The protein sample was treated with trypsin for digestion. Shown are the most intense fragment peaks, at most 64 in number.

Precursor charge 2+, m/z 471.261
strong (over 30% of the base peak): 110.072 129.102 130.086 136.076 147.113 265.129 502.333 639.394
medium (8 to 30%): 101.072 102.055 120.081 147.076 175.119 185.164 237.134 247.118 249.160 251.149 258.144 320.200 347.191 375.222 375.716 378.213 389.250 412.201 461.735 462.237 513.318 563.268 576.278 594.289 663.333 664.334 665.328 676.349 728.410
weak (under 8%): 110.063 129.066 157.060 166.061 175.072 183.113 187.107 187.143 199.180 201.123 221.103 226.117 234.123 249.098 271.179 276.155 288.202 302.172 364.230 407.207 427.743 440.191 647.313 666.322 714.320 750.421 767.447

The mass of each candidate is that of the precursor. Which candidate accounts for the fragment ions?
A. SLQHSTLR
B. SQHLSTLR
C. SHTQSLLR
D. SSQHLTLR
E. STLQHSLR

Answer: D
In terms of matched b and y ions, the counts are 5 for A, 4 for B, 3 for C, 10 for D and 4 for E.

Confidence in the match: 99%
Peak assignments:
101.072 imm Q
110.072 imm H
147.076 a2
157.060 b2-H2O
175.072 b2
175.119 y1
271.179 y2-NH3
288.202 y2
320.200 y5^2+
375.222 y6-H2O^2+
375.716 y6-NH3^2+
389.250 y3
427.743 y7^2+
440.191 b4
502.333 y4
639.394 y5
750.421 y6-NH3
767.447 y6